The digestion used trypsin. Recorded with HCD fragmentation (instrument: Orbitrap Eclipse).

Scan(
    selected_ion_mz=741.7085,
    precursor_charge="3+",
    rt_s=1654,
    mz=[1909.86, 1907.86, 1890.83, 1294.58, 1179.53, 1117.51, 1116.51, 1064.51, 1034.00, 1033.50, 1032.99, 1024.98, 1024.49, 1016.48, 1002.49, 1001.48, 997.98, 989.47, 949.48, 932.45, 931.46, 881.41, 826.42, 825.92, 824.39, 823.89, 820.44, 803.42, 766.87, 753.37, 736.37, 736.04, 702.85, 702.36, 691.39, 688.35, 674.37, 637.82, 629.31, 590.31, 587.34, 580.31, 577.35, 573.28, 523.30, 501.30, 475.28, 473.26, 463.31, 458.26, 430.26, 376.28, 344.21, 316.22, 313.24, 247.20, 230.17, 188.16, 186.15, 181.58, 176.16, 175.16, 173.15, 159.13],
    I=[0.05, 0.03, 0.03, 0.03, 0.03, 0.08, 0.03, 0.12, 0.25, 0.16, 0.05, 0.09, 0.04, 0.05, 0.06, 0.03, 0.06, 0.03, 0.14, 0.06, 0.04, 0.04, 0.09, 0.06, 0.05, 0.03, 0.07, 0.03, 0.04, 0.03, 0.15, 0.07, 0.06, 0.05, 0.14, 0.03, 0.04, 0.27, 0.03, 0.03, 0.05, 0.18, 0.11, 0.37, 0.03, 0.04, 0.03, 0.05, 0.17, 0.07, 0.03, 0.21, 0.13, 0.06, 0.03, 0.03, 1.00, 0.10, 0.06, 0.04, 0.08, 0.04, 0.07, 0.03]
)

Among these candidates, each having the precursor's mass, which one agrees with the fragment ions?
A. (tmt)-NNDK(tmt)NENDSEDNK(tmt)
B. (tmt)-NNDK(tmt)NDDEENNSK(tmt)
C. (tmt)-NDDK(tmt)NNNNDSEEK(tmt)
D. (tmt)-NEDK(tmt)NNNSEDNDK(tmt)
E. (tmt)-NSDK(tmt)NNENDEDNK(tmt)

Option: B; peptide: (tmt)-NNDK(tmt)NDDEENNSK(tmt). Ion types: b and y; matched: 6 for A, 16 for B, 5 for C, 3 for D and 2 for E.

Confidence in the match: 0.99
Peak identities:
y1: 376.28
y2: 463.31
y3: 577.35
y4: 691.39
y5: 820.44
y6: 949.48
y7: 1064.51
y8: 1179.53
y10 2+: 825.92
b1: 344.21
b2: 458.26
b3: 573.28
b6 2+: 580.31
b7 2+: 637.82
b9 2+: 766.87
b10 2+: 823.89
y4-NH3: 674.37
y5-NH3: 803.42
y6-H2O: 931.46
y6-NH3: 932.45
b7-NH3 2+: 629.31
a1: 316.22
a2: 430.26
prec-NH3 3+: 736.04
internal NDK(tmt): 587.34
intact tag: 230.17
prec-NH3 3+ iso1: 736.37
b10 2+ iso1: 824.39
y10 2+ iso1: 826.42